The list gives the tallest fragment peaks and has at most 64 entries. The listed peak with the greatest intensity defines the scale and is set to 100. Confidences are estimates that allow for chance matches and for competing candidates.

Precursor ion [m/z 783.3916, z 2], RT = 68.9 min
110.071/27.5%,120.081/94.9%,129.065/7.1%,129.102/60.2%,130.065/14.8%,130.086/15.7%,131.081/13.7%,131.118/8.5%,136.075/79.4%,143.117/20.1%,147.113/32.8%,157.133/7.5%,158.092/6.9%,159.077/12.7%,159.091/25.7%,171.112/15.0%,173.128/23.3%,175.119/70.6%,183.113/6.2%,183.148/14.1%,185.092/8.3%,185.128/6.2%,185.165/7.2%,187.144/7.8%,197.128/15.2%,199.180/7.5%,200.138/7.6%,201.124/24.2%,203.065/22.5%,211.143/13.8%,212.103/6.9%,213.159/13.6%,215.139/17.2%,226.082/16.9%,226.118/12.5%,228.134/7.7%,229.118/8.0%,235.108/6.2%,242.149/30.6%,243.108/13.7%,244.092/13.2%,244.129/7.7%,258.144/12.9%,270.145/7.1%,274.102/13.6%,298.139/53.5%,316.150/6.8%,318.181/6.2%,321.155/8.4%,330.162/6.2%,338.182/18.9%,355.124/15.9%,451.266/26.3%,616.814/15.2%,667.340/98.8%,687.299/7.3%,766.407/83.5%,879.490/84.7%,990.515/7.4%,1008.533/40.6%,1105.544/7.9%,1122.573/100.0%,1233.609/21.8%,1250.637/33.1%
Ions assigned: {"immonium Y": 136.075, "y1-NH3+": 158.092, "internal-SL-CO": 173.128, "y1+": 175.119, "internal-SL-H2O": 183.113, "internal-LV-CO": 185.165, "internal-SL": 201.124, "b2+": 203.065, "internal-LV": 213.159, "internal-NE-H2O": 226.082, "internal-LQ": 242.149, "internal-QN": 243.108, "internal-NE": 244.092, "b3-H2O+": 298.139, "b3+": 316.150, "y2-NH3+": 321.155, "internal-SEL": 330.162, "y2+": 338.182, "y3+": 451.266, "y10-H2O++": 616.814, "y5+": 667.340, "b6+": 687.299, "y6+": 766.407, "y7+": 879.490, "y8-H2O+": 990.515, "y8+": 1008.533, "y9-NH3+": 1105.544, "y9+": 1122.573, "y10-NH3+": 1233.609, "y10+": 1250.637}
Leading candidate: DSLQNELVSELYR (high)
Modifications: none | Precursor error: -3.0 ppm | Explained intensity: 63% | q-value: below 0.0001 | Species: Phaeodactylum tricornutum | Neutral mass: 1564.769 Da

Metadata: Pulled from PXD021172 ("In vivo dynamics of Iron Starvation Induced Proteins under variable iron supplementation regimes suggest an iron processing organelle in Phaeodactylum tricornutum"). Source organism: Phaeodactylum tricornutum. Experimental condition: material: cells. Digested with trypsin. MS/MS acquired on Q Exactive Plus.